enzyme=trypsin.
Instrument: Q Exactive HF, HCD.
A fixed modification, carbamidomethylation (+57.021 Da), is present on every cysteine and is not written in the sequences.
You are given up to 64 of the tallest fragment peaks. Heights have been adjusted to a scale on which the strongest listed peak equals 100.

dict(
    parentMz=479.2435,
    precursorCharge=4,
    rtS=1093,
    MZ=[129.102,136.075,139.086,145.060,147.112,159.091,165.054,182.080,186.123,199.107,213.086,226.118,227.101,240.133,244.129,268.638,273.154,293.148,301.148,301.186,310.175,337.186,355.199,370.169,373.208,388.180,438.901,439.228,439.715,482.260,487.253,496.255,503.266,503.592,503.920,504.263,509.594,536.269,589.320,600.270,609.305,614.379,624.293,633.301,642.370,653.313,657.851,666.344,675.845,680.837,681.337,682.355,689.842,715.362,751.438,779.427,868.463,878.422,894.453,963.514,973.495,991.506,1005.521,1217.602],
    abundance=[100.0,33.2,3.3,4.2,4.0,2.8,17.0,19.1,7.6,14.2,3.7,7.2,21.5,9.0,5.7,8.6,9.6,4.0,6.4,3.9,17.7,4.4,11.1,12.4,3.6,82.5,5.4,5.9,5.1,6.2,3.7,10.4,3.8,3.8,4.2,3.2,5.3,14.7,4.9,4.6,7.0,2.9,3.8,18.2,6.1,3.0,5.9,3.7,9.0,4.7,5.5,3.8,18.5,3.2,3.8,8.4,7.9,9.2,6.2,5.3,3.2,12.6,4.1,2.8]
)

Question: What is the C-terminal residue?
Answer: Y = tyrosine.

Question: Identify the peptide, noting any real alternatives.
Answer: SGKDPN[+0.9840]HFRPAGLPEKY, almost certain, 98%

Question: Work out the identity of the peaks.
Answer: 182.080 is y1+ | 310.175 is y2+ | 536.269 is y4+ | 268.638 is y4++ | 589.320 is y10++ | 657.851 is y11++ | 438.901 is y11+++ | 715.362 is y12++ | 509.594 is y13+++ | 145.060 is b2+ | 273.154 is b3+ | 388.180 is b4+ | 633.301 is b12++ | 689.842 is b13++ | 293.148 is y2-NH3+ | 370.169 is b4-H2O+ | 624.293 is b12-H2O++ | 680.837 is b13-H2O++ | 681.337 is b13-NH3++ | 186.123 is internal GK | 199.107 is internal PE-CO | 213.086 is internal DP | 226.118 is internal PAG | 227.101 is internal PE | 244.129 is internal KD | 301.148 is internal GKD | 653.313 is internal PN[+0.9840]HFR | 136.075 is Imm-Y

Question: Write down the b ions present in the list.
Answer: b2, b3, b4, b12 and b13.